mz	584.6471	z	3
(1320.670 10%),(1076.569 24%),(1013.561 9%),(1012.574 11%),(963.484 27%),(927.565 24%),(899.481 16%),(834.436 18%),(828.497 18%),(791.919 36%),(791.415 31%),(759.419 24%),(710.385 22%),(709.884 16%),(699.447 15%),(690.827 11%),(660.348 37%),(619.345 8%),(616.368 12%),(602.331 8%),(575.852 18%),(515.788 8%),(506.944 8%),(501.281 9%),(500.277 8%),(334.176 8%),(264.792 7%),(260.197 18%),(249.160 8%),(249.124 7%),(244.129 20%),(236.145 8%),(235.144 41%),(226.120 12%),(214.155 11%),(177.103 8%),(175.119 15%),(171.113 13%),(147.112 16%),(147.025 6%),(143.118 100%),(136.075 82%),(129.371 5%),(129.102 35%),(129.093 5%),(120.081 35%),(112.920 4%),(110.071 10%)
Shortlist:
1. GIYVDKLEAM(ox)VQELK - almost certain, 99%
Modifications: oxidation on M10
Formula: C78H130N18O25S
Intensity explained: 64%
Backbone bonds with an ion: 9 of 14
Protein match: Dihydrolipoamide acetyltransferase component of pyruvate dehydrogenase complex (PDHE2, S8GMY7)
Residues: 708-722
Matched peaks:
  129.102 y1-H2O
  136.075 imm. Y
  143.118 a2
  147.112 y1
  171.113 b2
  244.129 internal-DK
  260.197 y2
  334.176 b3
  500.277 y4-NH3
  616.368 y5
  660.348 y11^2
  709.884 y12^2
  710.385 y12^2 M+1
  759.419 y13-CH4SO^2
  791.415 y13^2
  791.919 y13^2 M+1
  834.436 y7
  899.481 y8-CH4SO
  963.484 y8
  1012.574 y9-CH4SO
  1076.569 y9

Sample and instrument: Species of origin: Toxoplasma gondii ME49. Recorded for this sample: strain: ME49; extract: in-gel tryptic digest. The sample was digested using trypsin. Spectrometer: Orbitrap Eclipse.